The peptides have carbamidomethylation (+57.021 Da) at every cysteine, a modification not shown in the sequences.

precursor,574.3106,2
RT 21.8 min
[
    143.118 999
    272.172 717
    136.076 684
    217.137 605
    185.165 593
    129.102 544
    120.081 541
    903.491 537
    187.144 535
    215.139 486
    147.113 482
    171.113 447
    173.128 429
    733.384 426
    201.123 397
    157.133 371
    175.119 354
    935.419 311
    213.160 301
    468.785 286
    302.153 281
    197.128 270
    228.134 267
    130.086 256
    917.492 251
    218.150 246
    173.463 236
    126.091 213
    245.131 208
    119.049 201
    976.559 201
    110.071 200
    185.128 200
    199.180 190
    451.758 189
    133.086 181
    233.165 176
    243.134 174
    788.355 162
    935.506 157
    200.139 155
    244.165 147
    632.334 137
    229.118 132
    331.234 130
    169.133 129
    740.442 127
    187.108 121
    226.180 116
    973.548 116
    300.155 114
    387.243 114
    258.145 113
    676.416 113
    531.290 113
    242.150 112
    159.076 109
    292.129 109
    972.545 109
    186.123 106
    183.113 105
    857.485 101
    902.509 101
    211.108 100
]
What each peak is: 147.113 is y1 +K; 218.150 is y2 +A; 531.290 is y5 +NAQ; 632.334 is y6 +T; 733.384 is y7 +T; 903.491 is y9 +GI; 245.131 is b2 +ML; 302.153 is b3 +G; 129.102 is y1-H2O; 130.086 is y1-NH3; 200.139 is y2-H2O; 201.123 is y2-NH3; 217.137 is a2
Peptide candidates:
  MLGITTNAQAK, probability 0.99
Modified residues: none
Molecular formula: C48H86N14O16S
Matched intensity: 26%
Cleavages seen: 7 of 10
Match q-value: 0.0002
Residues whose order the peaks leave open: M1-L2, N7-Q9

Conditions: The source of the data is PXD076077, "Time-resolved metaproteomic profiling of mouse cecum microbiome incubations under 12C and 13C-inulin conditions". The enzyme used for digestion was trypsin. Instrument: Orbitrap Fusion, HCD.